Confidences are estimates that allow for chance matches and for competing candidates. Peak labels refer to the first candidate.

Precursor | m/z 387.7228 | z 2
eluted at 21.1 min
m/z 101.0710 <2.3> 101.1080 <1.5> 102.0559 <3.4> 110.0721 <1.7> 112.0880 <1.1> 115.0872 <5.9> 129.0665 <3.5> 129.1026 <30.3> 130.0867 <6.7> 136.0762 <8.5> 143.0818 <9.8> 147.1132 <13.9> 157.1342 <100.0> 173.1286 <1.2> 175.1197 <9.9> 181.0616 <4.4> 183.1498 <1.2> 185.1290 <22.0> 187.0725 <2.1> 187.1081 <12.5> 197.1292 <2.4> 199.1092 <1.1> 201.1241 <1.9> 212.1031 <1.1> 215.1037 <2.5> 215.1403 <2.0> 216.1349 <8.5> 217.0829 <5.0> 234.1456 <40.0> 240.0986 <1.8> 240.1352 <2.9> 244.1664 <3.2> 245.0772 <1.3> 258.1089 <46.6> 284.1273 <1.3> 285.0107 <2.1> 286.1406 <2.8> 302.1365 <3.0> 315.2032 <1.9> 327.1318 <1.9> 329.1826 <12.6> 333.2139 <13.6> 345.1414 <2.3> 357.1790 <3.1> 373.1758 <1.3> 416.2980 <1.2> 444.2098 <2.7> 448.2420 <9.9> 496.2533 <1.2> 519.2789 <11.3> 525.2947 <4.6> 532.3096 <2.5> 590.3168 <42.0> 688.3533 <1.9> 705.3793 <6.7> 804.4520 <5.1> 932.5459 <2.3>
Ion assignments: 101.1080 -> imm(K), 115.0872 -> int. AA-CO, 129.1026 -> y1-H2O, 130.0867 -> y1-NH3, 143.0818 -> int. AA, 147.1132 -> y1, 157.1342 -> a2, 185.1290 -> b2, 187.0725 -> int. AD, 187.1081 -> int. VS, 215.1037 -> int. DV, 216.1349 -> y2-H2O, 234.1456 -> y2, 258.1089 -> int. AAD, 284.1273 -> int. DVS-H2O, 286.1406 -> int. ADV, 302.1365 -> int. DVS, 315.2032 -> y3-H2O, 333.2139 -> y3, 357.1790 -> int. AADV, 373.1758 -> int. ADVS, 448.2420 -> y4, 519.2789 -> y5, 590.3168 -> y6
What it could be:
  ALAADVSK (very strong)
Theoretical neutral mass: 773.4283 Da
Precursor mass error: +3.5 ppm
Intensity explained: 79%

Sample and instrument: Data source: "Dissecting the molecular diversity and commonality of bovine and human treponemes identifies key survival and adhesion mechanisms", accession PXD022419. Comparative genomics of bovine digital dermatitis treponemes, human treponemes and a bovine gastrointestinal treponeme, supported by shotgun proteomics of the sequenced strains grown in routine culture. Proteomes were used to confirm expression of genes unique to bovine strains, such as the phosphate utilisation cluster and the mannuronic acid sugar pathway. Experimental condition: material: cell pellet. The digesting enzyme was trypsin. The experiment used Q Exactive as its mass spectrometer.